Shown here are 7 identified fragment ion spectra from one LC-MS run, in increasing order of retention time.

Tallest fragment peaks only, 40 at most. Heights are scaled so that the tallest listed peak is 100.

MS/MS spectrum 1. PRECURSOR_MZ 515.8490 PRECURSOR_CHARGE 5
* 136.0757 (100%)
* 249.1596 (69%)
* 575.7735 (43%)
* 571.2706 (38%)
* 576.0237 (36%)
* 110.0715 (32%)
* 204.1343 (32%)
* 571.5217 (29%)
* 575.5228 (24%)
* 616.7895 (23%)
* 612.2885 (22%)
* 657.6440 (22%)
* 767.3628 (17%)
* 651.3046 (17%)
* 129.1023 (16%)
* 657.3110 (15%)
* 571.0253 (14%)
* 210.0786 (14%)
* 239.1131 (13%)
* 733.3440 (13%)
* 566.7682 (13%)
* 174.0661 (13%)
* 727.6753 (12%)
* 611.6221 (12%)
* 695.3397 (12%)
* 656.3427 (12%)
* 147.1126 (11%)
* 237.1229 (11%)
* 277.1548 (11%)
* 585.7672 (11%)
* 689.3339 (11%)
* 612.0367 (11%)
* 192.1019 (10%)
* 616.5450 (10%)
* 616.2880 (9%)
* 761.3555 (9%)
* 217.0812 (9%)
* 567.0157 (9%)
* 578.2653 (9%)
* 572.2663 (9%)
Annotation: 136.0757 (immonium Y), 249.1596 (a2), 110.0715 (immonium H), 204.1343 (y2), 657.6440 (y17^3+i), 129.1023 (y1-H2O), 657.3110 (y17^3), 733.3440 (y19^3), 611.6221 (y16^3), 656.3427 (y6), 147.1126 (y1), 277.1548 (b2)
Possible sequences: {"LYTDIHTHTHTHSHTHSHVEGK": 0.90}
Molecular formula: C111H163N37O35
Theoretical neutral mass: 2574.2112 Da
Bond coverage: 7 of 21

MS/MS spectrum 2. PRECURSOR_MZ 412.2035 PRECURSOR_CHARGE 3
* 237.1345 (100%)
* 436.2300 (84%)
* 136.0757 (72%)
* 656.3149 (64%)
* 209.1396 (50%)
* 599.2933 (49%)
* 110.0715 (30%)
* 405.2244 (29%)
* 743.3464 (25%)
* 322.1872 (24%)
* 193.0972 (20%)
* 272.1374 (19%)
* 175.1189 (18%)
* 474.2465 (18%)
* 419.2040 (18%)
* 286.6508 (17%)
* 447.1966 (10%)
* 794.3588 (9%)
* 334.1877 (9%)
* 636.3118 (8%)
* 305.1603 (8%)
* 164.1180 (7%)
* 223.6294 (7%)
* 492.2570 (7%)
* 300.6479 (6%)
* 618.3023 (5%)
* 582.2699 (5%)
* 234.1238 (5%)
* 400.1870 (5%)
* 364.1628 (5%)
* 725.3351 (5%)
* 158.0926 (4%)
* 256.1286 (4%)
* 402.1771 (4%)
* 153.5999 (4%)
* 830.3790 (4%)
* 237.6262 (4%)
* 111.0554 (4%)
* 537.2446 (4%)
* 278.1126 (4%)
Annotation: 237.1345 (b2), 436.2300 (y3), 136.0757 (immonium Y), 656.3149 (y5), 209.1396 (a2), 599.2933 (y4), 110.0715 (immonium H), 405.2244 (b4), 743.3464 (y6), 322.1872 (y2), 175.1189 (y1), 474.2465 (b5-H2O), 419.2040 (y3-NH3), 334.1877 (b3), 636.3118 (b7), 305.1603 (y2-NH3), 492.2570 (b5), 618.3023 (b7-H2O), 582.2699 (y4-NH3), 400.1870 (b8^2), 725.3351 (y6-H2O), 158.0926 (y1-NH3), 256.1286 (internal-PAS), 830.3790 (y7), 237.6262 (b5-H2O^2), 278.1126 (internal-YN)
Possible sequences: {"HVPASSGYNFR": 0.99}
Molecular formula: C55H79N17O16
Theoretical neutral mass: 1233.5891 Da
Bond coverage: 9 of 10

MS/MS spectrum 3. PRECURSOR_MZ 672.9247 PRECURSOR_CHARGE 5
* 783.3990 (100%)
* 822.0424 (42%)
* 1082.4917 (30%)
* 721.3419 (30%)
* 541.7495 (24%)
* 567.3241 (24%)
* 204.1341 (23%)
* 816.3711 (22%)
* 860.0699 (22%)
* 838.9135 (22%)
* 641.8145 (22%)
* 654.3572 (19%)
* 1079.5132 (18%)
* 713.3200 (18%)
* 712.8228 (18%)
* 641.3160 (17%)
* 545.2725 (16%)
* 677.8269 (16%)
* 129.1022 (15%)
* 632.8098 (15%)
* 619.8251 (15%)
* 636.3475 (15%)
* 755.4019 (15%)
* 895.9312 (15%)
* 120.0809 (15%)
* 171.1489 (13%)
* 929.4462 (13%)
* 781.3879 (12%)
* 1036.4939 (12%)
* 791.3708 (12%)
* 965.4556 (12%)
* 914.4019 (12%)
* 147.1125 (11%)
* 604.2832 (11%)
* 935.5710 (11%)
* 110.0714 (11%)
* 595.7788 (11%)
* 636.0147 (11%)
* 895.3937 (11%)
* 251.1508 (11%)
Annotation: 783.3990 (b7), 822.0424 (y21^3), 721.3419 (y12^2), 567.3241 (b5), 204.1341 (y2), 838.9135 (b15^2), 654.3572 (b6), 1079.5132 (y9), 713.3200 (y12-NH3^2+i), 712.8228 (y12-NH3^2), 677.8269 (y11^2), 129.1022 (y1-H2O), 619.8251 (b11^2), 636.3475 (b6-H2O), 755.4019 (a7), 895.9312 (b16^2), 120.0809 (immonium F), 171.1489 (a2), 147.1125 (y1), 604.2832 (y10^2), 110.0714 (immonium H), 595.7788 (y10-NH3^2)
Possible sequences: {"VVRPDSELGERPPEDNQSFQYDHEAFLGK as its M+1 isotope": 0.90}
Molecular formula: C147H219N41O50
Theoretical neutral mass: 3358.5854 Da
Bond coverage: 13 of 28

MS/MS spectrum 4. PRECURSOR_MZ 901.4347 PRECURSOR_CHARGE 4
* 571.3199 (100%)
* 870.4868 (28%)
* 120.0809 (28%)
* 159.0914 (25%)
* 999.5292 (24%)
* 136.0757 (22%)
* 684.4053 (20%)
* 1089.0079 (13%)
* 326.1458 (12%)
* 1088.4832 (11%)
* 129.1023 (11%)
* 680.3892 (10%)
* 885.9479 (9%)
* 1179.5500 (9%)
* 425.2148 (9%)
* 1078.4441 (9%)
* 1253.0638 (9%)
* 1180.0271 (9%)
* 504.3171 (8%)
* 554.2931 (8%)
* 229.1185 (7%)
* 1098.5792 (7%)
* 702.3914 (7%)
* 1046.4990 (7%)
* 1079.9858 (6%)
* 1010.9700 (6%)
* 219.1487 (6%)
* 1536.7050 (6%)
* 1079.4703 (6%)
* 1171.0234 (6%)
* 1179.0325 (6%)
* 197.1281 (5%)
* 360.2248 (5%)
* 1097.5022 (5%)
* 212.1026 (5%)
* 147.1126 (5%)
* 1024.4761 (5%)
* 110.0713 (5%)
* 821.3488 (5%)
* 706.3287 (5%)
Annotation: 571.3199 (y5), 870.4868 (y7), 120.0809 (immonium F), 159.0914 (immonium W), 999.5292 (y8), 136.0757 (immonium Y), 684.4053 (y6), 326.1458 (internal-PNN), 1088.4832 (b19-H2O^2), 129.1023 (y1-H2O), 425.2148 (internal-PNNV), 1078.4441 (b9), 554.2931 (y5-NH3), 229.1185 (internal-EV), 1098.5792 (y9), 1179.0325 (b20^2), 360.2248 (y3), 1097.5022 (b19^2), 212.1026 (internal-PN), 147.1126 (y1), 821.3488 (b7), 706.3287 (b6)
Possible sequences: {"MSMKEVDEQMLNVQNKNSSYFVEWIPNNVK as its M+1 isotope": 0.90}
Molecular formula: C157H245N41O50S3
Theoretical neutral mass: 3600.7051 Da
Bond coverage: 12 of 29

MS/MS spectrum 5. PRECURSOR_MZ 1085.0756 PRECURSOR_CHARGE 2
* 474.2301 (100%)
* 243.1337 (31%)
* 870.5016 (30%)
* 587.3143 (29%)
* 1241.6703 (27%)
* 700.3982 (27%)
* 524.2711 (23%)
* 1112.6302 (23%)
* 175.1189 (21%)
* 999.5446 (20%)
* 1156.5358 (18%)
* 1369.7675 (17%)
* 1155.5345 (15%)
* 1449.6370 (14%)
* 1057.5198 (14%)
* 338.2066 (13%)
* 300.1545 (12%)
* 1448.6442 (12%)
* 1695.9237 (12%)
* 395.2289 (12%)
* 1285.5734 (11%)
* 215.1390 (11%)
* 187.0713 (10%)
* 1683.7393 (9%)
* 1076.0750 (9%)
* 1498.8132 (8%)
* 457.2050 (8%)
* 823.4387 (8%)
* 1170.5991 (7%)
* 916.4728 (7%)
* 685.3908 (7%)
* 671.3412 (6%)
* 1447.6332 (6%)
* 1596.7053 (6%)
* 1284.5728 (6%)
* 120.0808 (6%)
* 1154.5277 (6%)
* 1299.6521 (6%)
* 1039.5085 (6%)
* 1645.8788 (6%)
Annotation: 474.2301 (y4), 243.1337 (internal-EL), 870.5016 (y8), 587.3143 (y5), 1241.6703 (y11), 700.3982 (y6), 524.2711 (b5), 1112.6302 (y10), 175.1189 (y1), 999.5446 (y9), 1369.7675 (y12), 1057.5198 (b9), 338.2066 (b3), 300.1545 (internal-LGE), 1695.9237 (b15), 395.2289 (b4), 215.1390 (internal-EL-CO), 187.0713 (internal-GE), 1076.0750 (precursor-H2O^2), 1498.8132 (y13), 457.2050 (y4-NH3), 823.4387 (y14^2), 1170.5991 (b10), 916.4728 (y16^2), 685.3908 (y12^2), 671.3412 (b6), 120.0808 (immonium F), 1299.6521 (b11), 1039.5085 (b9-H2O), 1645.8788 (y14)
Possible sequences: {"(pyro)-QLLGEFEKELEGILLPSDR": 0.99}
Molecular formula: C98H157N23O32
Theoretical neutral mass: 2168.1365 Da
Bond coverage: 13 of 18

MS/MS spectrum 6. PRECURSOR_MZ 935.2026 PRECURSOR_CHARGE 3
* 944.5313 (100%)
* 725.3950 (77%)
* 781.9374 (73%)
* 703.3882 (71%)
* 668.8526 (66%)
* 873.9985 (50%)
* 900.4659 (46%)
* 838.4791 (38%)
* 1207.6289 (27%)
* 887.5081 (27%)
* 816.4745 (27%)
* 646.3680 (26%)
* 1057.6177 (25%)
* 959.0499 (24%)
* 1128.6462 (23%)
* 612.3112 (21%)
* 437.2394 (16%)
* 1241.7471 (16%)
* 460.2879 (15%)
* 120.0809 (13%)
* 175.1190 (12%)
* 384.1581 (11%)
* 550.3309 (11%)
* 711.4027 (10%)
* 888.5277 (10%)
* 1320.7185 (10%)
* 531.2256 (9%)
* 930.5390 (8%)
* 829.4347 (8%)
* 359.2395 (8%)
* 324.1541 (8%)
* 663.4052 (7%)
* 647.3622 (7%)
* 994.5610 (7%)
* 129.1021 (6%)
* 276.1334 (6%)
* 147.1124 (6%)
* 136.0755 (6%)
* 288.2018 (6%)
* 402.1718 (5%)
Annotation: 944.5313 (y9), 725.3950 (b14^2), 781.9374 (b15^2), 703.3882 (y6), 668.8526 (b13^2), 873.9985 (b17^2), 900.4659 (b9), 838.4791 (b16^2), 887.5081 (y8), 816.4745 (y7), 646.3680 (y5), 1057.6177 (y10), 959.0499 (b19^2), 1128.6462 (y11), 612.3112 (b12^2), 437.2394 (internal-PPEL), 460.2879 (y4), 175.1190 (y1), 930.5390 (b18^2), 829.4347 (b8), 359.2395 (y3), 324.1541 (internal-PPE), 663.4052 (internal-PPELLL), 994.5610 (b20^2), 288.2018 (y2)
Possible sequences: {"GLAEHAHLAPPELLLLALGALGWTALR": 0.99}
Molecular formula: C131H211N35O33
Theoretical neutral mass: 2802.5909 Da
Bond coverage: 17 of 26

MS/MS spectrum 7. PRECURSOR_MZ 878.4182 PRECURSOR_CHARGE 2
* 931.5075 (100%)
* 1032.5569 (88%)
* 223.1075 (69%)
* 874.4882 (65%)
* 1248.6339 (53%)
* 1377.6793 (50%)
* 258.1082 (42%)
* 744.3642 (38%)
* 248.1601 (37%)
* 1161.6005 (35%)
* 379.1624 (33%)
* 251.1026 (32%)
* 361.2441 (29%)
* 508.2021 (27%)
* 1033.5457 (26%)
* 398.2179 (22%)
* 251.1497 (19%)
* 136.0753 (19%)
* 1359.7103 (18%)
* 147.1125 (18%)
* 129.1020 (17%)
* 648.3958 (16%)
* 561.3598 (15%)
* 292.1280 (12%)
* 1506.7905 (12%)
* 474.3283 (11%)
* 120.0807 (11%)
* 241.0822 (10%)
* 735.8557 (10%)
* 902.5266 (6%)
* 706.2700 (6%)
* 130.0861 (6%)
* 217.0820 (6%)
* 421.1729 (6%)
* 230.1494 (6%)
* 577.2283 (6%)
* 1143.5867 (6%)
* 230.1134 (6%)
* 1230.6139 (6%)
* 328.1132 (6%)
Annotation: 931.5075 (y9), 1032.5569 (y10), 223.1075 (a2), 874.4882 (y8), 1248.6339 (y12), 1377.6793 (y13), 258.1082 (internal-QE), 744.3642 (y14-H2O^2), 248.1601 (y2), 1161.6005 (y11), 379.1624 (b3), 251.1026 (b2), 361.2441 (y3), 508.2021 (b4), 136.0753 (immonium Y), 147.1125 (y1), 129.1020 (y1-H2O), 648.3958 (y6), 561.3598 (y5), 292.1280 (internal-YQ), 474.3283 (y4), 706.2700 (b6-H2O), 130.0861 (y1-NH3), 217.0820 (internal-ES), 421.1729 (internal-YQE), 230.1494 (y2-H2O), 577.2283 (b5-H2O), 1143.5867 (y11-H2O), 230.1134 (internal-QE-CO), 1230.6139 (y12-H2O)
Possible sequences: {"SYQESETGPESSIITK": 0.99}
Molecular formula: C74H118N18O31
Theoretical neutral mass: 1754.8210 Da
Bond coverage: 13 of 15

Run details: Origin (species): Homo sapiens. The digesting enzyme was trypsin. Note that fragmentation was by HCD.